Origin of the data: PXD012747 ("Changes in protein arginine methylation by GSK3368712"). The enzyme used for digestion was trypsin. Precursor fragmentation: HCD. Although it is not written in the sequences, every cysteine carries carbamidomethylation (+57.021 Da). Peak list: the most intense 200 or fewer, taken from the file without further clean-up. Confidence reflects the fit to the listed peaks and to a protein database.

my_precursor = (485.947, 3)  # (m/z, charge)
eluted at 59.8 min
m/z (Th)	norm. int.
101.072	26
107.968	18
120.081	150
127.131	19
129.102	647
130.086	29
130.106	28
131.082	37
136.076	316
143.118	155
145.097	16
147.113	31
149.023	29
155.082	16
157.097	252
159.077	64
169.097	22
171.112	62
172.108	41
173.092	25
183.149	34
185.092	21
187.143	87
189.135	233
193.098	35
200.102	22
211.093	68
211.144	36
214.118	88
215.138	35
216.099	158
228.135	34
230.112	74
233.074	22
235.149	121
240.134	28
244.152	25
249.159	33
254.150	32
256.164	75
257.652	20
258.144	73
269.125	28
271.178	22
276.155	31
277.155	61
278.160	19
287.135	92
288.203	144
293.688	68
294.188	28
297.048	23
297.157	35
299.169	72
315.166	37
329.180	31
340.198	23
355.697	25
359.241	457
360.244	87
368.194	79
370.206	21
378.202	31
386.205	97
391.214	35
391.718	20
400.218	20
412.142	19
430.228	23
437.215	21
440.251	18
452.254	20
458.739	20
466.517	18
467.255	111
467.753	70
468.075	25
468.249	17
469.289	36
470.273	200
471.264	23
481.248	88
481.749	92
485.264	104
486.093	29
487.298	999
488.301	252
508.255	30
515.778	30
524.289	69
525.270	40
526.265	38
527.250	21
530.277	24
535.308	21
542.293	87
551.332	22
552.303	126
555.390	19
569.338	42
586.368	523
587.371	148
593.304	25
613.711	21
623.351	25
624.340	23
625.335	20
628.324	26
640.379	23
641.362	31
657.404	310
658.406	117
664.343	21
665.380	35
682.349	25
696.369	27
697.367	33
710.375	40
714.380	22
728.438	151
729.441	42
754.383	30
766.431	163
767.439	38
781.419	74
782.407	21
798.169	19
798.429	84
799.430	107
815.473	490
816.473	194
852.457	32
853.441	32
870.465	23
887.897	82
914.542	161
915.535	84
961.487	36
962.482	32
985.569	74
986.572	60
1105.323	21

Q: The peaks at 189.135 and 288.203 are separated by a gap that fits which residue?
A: They sit 99.068 apart, and that matches valine (V) (residue mass 99.068).

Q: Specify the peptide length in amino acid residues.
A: Residues: 15.

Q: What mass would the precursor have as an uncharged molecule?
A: 1454.819 Da, i.e. (m/z − 1.00728) × 3.

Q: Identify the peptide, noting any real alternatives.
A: GVVNTAVSAAVQAVR(+14.02)
Match probability: 99%
Also possible: none found

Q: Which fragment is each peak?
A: a2 (129.102); y5 (586.368); y8 (815.473); y3 (359.241); y6 (657.404); b2 (157.097); y1 (189.135); y4-17 (470.273); y8 isotope (816.473); y9 (914.542); NT internal (216.099); AV-28 internal (143.118); y7 (728.438); y5 isotope (587.371); y2 (288.203); y6 isotope (658.406); b9 (799.430); VNTA internal (386.205); NTA internal (287.135); VN internal (214.118); b6 (542.293); y3 isotope (360.244); b3 (256.164); y10 (985.569); SAA internal (230.112); b9-18 (781.419); AVS internal (258.144); AVQ internal (299.169); b6-18 (524.289); y5^2+ (293.688); SA internal (159.077); AV internal (171.112); y10 isotope (986.572); y7 isotope (729.441); y5-17 (569.338); y1-17 (172.108); b8-18 (710.375); b6-17 (525.270); VNT internal (315.166); SA-28 internal (131.082); y4-18 (469.289); VNT-18 internal (297.157); VQ internal (228.135); b10-18 (852.457); b10-17 (853.441); b7 (641.362); AVSA internal (329.180); NTA-18 internal (269.125); y5^2+ isotope (294.188); AVS-18 internal (240.134); a2 isotope (130.106); imm. Q (101.072); TA internal (173.092); b7-18 (623.351); y4^2+ (244.152); y6-17 (640.379); b10 (870.465); b7-17 (624.340); QA internal (200.102); y2-17 (271.178); b9-17 (782.407); b4 (370.206); y11-17^2+ (535.308); TA-18 internal (155.082); TA-28 internal (145.097)

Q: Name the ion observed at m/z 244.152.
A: mz=244.152; ion=y4^2+; description=the last 4 residues (QAVR), charge 2+

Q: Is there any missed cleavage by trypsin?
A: Zero.

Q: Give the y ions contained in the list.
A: y1, y2, y3, y4, y5, y6, y7, y8, y9 and y10.